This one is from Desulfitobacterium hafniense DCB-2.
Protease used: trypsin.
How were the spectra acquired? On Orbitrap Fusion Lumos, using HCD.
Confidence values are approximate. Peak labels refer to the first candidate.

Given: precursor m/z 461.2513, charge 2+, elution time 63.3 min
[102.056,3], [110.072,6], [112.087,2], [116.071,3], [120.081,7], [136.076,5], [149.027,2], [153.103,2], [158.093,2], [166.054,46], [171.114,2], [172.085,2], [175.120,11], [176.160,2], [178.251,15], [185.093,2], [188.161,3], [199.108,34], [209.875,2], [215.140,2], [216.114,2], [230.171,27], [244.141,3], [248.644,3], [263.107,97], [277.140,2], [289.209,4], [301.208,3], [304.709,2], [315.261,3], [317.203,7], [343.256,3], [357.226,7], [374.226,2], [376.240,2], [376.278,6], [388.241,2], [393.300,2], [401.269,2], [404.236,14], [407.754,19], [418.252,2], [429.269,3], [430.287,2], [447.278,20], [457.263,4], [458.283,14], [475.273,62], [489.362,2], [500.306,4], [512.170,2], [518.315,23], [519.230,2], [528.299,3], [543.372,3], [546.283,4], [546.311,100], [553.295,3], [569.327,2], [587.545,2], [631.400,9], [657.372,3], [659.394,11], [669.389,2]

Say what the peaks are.
102.056 is y_1-CH4SO+, 166.054 is y_1+, 199.108 is y_2-CH4SO+, 230.171 is tag ion, 263.107 is y_2+, 289.209 is a_1+, 317.203 is b_1+, 376.240 is a_2+, 404.236 is b_2+, 447.278 is a_3+, 457.263 is b_3-H2O+, 475.273 is b_3+, 518.315 is a_4+, 528.299 is b_4-H2O+, 546.311 is b_4+, 631.400 is a_5+, 659.394 is b_5+

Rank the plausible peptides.
[+229.1629]-SSAAIPM[+15.9949] [near certain]

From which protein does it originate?
Protease HtpX homolog (htpX, B8G2E4), residues 236 to 242.

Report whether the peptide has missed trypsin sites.
No.

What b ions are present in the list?
b1, b2, b3, b4 and b5.